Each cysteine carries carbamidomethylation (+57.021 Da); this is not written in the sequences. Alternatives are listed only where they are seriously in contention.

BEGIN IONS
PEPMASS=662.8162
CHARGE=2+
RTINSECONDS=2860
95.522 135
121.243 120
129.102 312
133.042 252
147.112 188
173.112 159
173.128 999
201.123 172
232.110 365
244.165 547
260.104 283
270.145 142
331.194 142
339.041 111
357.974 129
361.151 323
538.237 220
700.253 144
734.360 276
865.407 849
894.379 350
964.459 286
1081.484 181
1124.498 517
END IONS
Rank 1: TVCVMANDSTVK
Match confidence: probable
Formula: C53H93N15O20S2; Monoisotopic mass: 1323.6163 Da; Precursor error: +1.2 ppm; Intensity explained: 67%; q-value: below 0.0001; From protein: Propionyl-CoA carboxylase (BATR1942_07155, A0ABM5LWY5); Residues: 77-88; Protein's organism: Bacillus atrophaeus; Residues the ladder does not order: T1-V2, A6-V11
Fragment ions:
- 147.112: y1
- 734.360: y7
- 865.407: y8
- 964.459: y9
- 1124.498: y10
- 201.123: b2
- 361.151: b3
- 129.102: y1-18
- 173.128: a2
- 232.110: internal VC-28
- 260.104: internal VC
- 133.042: imm(C(cam))

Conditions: Organism: Bacillus atrophaeus ATCC 9372. Recorded for this sample: strain: ATCC 9372; material: spores; extract: SDS-PAGE single band, trypsin digest. The proteins underwent trypsin digestion. MS instrument: Q Exactive HF.